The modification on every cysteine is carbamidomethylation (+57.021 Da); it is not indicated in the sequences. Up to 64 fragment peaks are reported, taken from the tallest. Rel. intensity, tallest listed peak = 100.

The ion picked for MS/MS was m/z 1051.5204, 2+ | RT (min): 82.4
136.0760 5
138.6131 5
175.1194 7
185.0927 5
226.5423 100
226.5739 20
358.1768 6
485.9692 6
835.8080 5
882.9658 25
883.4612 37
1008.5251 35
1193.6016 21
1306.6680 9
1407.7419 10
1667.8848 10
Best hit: SYSPPYTLGQPYVNFGVGR
Certainty: 0.90
PTMs: none
Chemical formula: C98H140N24O28
Monoisotopic mass: 2101.0269 Da
Intensity explained: 54%
Cleavages seen: 7 of 18
Protein: Enoyl reductase (ER) domain-containing protein (FOMPIDRAFT_1147349, S8FD22)
Protein positions: 70-88
Measured neutral mass: 2101.026 Da
Order not shown by the fragments: S1-S3, P5-Y6, G9-Q10, P11-G18
Explained peaks:
  883.4612 y16(2+) isotope
  1008.5251 y9
  882.9658 y16(2+)
  1193.6016 y11
  1407.7419 y13
  1667.8848 y15
  1306.6680 y12
  175.1194 y1
  358.1768 int(PPY)
  136.0760 immonium Y

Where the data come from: Origin (species): Fomitopsis pinicola. Protease for the digest: trypsin. Which instrument? Orbitrap Exploris 480.